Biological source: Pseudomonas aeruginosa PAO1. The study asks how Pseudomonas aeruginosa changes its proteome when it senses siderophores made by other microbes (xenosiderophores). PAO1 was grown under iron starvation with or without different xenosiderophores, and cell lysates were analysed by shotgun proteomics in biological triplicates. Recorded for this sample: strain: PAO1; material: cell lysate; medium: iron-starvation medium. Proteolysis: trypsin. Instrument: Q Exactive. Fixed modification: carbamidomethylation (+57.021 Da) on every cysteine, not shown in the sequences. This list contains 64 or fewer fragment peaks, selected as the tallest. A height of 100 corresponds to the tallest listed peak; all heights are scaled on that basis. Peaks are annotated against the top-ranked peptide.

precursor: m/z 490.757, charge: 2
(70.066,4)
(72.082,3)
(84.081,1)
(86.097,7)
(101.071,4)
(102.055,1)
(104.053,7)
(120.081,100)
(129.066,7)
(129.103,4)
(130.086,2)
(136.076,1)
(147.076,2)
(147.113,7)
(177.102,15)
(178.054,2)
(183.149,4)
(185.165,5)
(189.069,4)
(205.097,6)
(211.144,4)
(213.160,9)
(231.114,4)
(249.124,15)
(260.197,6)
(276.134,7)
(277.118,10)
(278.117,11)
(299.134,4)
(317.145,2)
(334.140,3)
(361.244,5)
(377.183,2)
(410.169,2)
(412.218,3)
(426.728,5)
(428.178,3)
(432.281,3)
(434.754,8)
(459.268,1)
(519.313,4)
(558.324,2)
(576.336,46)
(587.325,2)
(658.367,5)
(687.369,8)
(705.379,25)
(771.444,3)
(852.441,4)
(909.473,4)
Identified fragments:
147.11 → y1 +K
260.20 → y2 +L
361.24 → y3 +T
432.28 → y4 +A
519.31 → y5 +S
576.34 → y6 +G
705.38 → y7 +E
852.44 → y8 +F
426.73 → y8^2
909.47 → y9 +G
129.07 → b2 +AG
276.13 → b3 +F
129.10 → y1-H2O
130.09 → y1-NH3
558.32 → y6-H2O
687.37 → y7-H2O
101.07 → a2
177.10 → int(GF-CO)
205.10 → int(GF)
249.12 → int(FE-CO)
277.12 → int(FE)
317.15 → int(GSAT)
334.14 → int(GFE)
84.08 → immonium K-NH3
86.10 → immonium L/I
102.06 → immonium E
120.08 → immonium F
Rank 1: AGFEGSATLK 99%
Share of listed intensity explained: 77%; Precursor neutral mass: 979.499 Da; Order not fixed by the main ion series: none
Another precursor seems to contribute: LPLAQGVQR (2+), giving b2 211.14, y4 459.27, y5 587.33, y6 658.37, y7 771.44